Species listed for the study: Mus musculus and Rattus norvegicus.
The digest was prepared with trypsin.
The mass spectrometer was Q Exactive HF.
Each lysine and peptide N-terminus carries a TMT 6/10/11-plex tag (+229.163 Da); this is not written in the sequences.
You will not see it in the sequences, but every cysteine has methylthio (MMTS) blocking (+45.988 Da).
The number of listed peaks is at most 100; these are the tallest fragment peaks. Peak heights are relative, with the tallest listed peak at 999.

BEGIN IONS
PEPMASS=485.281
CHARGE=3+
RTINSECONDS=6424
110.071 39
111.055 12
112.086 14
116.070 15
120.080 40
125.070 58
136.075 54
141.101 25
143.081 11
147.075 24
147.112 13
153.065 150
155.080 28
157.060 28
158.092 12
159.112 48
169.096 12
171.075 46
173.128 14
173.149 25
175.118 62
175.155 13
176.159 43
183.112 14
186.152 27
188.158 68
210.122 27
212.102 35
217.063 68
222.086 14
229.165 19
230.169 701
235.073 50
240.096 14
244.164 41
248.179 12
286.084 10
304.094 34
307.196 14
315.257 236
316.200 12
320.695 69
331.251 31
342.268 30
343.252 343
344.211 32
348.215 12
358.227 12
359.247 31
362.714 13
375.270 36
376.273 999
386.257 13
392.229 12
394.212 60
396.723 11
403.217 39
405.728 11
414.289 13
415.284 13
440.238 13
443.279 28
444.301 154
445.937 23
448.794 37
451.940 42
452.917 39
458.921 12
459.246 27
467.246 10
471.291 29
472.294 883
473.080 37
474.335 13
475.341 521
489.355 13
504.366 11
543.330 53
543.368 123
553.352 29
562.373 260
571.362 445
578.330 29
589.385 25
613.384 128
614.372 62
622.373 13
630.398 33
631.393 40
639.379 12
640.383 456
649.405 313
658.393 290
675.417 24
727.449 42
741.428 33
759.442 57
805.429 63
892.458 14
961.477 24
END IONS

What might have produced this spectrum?
IEVSM[+15.9949]SSVK - 99%

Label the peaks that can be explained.
217.063 = int. SM[+15.9949]-H2O | 230.169 = whole tag | 235.073 = int. SM[+15.9949] | 315.257 = a1 | 316.200 = y4-H2O²⁺ | 343.252 = b1 | 359.247 = y1-NH3 | 376.273 = y1 | 444.301 = a2 | 472.294 = b2 | 475.341 = y2 | 543.368 = a3 | 553.352 = b3-H2O | 562.373 = y3 | 571.362 = b3 | 630.398 = a4 | 631.393 = y4-H2O | 640.383 = b4-H2O | 649.405 = y4 | 658.393 = b4 | 741.428 = b5-CH4SO | 805.429 = b5 | 892.458 = b6 | 961.477 = b7-H2O

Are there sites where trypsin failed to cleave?
Missed sites: 0.